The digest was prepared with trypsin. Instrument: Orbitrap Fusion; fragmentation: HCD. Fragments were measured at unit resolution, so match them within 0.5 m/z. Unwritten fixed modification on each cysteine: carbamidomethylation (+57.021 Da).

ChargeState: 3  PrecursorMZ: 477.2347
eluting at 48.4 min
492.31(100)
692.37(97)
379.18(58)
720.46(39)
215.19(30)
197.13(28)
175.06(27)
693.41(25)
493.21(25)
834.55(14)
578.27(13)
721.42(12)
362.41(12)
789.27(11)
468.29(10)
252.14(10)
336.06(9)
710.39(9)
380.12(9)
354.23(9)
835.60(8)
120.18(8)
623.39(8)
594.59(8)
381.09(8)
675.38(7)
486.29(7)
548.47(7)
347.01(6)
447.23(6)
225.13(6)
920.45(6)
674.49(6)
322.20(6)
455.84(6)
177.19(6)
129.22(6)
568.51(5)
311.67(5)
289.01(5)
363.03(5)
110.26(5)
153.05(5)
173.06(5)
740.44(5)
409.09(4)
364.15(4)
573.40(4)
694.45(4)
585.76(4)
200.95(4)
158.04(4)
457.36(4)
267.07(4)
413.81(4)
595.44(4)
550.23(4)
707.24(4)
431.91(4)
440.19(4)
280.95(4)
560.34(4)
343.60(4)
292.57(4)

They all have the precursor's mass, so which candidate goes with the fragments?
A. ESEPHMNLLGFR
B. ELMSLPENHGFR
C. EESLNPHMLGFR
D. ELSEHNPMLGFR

D (ELSEHNPMLGFR).

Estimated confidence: 99%
Fragment assignments:
ion	m/z
y4	492.31
b6-H2O	692.37
y3	379.18
y6	720.46
a2	215.19
y1	175.06
b6-H2O+i	693.41
y4+i	493.21
y7	834.55
b5-H2O	578.27
y6+i	721.42
b6	710.39
y3+i	380.12
y7+i	835.60
immonium F	120.18
y5	623.39
y8(2+)	486.29
b2-H2O	225.13
b8-H2O	920.45
y2	322.20
immonium H	110.26